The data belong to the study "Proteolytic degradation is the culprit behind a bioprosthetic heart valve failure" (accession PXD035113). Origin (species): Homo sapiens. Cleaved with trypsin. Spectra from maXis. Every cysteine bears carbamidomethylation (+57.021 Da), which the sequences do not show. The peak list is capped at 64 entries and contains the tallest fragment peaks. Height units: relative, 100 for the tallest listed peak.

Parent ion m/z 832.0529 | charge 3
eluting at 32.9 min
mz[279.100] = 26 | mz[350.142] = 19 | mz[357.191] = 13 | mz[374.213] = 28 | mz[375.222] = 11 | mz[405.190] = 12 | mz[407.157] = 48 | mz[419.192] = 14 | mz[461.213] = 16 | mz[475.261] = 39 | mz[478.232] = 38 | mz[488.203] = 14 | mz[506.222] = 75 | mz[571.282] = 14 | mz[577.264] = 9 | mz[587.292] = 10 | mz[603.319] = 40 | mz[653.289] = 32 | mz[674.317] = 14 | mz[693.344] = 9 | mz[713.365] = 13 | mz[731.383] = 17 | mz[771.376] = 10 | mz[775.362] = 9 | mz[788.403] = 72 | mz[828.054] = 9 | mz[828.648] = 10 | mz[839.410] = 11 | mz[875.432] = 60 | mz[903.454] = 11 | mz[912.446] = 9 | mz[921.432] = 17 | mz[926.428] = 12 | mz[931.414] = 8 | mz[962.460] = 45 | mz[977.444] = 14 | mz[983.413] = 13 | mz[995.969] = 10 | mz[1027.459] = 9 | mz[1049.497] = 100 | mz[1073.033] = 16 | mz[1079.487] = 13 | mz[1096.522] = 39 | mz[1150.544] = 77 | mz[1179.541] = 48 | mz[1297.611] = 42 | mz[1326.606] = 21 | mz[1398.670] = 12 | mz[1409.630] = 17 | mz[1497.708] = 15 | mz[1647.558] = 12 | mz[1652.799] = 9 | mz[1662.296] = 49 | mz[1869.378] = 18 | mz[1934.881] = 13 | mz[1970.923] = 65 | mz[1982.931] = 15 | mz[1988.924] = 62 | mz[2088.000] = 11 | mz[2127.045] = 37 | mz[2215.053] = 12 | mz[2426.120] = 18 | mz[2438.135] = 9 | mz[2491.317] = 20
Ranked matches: {"DYAGVFSDAGLTFTSSSGQQTAQR": "99%"}
Modified residues: none; Elemental formula: C106H160N30O40; Theoretical neutral mass: 2493.1408 Da; Error: -1.6 ppm; Matched intensity: 68%; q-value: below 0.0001; Residues whose order the peaks leave open: D1-Y2, S7-G10, A22-R24
Fragment ions:
- b2, 279.10
- y3-NH3, 357.19
- y3, 374.21
- b4, 407.16
- y4, 475.26
- a5, 478.23
- b5, 506.22
- y5, 603.32
- b6, 653.29
- y6-H2O, 713.37
- y6, 731.38
- y7-NH3, 771.38
- y7, 788.40
- y8, 875.43
- y18-H2O++, 912.45
- y18++, 921.43
- y9, 962.46
- b10, 983.41
- y10, 1049.50
- y21++, 1073.03
- y11, 1150.54
- b12-H2O, 1179.54
- y12, 1297.61
- b13-H2O, 1326.61
- y13, 1398.67
- y19-H2O, 1970.92
- y19, 1988.92
- y20, 2088.00
- y21-H2O, 2127.05